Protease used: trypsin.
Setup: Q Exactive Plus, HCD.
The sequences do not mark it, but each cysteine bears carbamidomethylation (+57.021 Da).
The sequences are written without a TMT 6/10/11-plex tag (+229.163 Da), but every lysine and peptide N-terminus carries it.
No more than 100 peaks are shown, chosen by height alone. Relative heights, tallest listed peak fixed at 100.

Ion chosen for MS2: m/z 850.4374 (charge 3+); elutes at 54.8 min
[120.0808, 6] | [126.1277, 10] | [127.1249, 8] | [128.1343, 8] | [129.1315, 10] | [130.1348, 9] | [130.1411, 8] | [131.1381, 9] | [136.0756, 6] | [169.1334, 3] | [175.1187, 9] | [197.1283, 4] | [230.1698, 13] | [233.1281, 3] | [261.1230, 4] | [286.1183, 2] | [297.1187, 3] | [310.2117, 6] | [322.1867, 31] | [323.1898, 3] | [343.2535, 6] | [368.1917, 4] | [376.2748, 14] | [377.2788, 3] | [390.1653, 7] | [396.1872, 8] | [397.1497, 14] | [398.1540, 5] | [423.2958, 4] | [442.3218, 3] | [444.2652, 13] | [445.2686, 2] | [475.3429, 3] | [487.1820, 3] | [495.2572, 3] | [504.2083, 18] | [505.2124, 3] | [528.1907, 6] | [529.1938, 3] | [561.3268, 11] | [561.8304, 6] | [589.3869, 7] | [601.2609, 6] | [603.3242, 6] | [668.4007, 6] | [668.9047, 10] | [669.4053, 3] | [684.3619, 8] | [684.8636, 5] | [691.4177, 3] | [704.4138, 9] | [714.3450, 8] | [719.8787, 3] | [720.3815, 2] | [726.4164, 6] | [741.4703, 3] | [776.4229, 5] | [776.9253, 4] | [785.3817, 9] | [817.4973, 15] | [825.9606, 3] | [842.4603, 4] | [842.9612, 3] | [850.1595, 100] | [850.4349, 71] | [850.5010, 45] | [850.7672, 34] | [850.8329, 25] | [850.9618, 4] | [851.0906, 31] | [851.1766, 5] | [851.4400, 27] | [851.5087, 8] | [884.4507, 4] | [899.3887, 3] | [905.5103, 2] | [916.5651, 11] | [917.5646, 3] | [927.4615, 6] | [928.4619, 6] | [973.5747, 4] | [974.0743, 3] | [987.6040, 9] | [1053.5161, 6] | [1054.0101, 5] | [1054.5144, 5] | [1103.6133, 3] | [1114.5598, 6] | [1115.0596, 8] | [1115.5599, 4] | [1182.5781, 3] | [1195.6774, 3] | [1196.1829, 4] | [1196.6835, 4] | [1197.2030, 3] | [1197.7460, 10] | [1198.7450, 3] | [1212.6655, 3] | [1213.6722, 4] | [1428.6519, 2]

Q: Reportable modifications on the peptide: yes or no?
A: No modification to report.

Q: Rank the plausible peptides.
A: VDLRPVPDMDALVGEEFDFR
How sure: 99%

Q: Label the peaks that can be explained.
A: y1 +R 175.12, y2 +F 322.19, y7 899.39, y10 +ALV 1182.58, y12 +MD 1428.65, y18++ 1053.52, b2 +VD 444.27, b8++ 561.33, b10++ +MD 684.36, b11++ +A 719.88, b12++ +L 776.42, b13++ +V 825.96, b18++ 1114.56, prec+++ 850.43, imm. F 120.08, intact tag 230.17, reporter ion 126.13, reporter ion 127.12, reporter ion 128.13, reporter ion 129.13, reporter ion 130.13, reporter ion 130.14, reporter ion 131.14, y2 iso1 323.19, b2 iso1 445.27, b8++ iso1 561.83, b10++ iso1 684.86, b11++ iso1 720.38, b12++ iso1 776.93, prec+++ iso1 850.77, y18++ iso1 1054.01, y18++ iso2 1054.51, b18++ iso1 1115.06, b18++ iso2 1115.56

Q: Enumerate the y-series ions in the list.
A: y1, y2, y7, y10, y12 and y18.

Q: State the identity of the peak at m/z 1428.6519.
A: The peak at m/z 1428.6519 comes from y12, that is, the last 12 residues (MDALVGEEFDFR), charge 1+.